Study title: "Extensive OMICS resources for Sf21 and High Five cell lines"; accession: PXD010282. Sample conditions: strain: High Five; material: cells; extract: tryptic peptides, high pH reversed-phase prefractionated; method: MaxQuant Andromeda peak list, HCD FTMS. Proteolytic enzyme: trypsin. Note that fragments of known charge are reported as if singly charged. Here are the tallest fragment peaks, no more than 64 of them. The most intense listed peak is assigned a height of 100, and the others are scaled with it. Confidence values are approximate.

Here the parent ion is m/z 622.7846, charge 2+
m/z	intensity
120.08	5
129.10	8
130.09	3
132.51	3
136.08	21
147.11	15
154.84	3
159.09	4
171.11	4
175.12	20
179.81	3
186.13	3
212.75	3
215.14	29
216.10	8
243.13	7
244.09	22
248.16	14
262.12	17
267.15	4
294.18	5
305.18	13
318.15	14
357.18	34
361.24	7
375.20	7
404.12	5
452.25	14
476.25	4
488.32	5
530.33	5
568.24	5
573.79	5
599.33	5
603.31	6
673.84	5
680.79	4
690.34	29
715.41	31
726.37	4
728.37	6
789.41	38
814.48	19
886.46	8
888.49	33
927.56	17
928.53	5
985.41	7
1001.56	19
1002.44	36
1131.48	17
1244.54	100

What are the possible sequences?
- IENC[+57.0215]EFFTGK (99%)

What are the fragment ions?
y1 +K (147.11), y3 +TG (305.18), y4 +F (452.25), y5 +F (599.33), y6 +E (728.37), y8 +NC[+57.0215] (1002.44), y9 +E (1131.48), b2 +IE (243.13), b3 +N (357.18), y1-H2O (129.10), y1-NH3 (130.09), y8-NH3 (985.41), a2 (215.14), internal-ENC[+57.0215] (404.12), F immonium (120.08)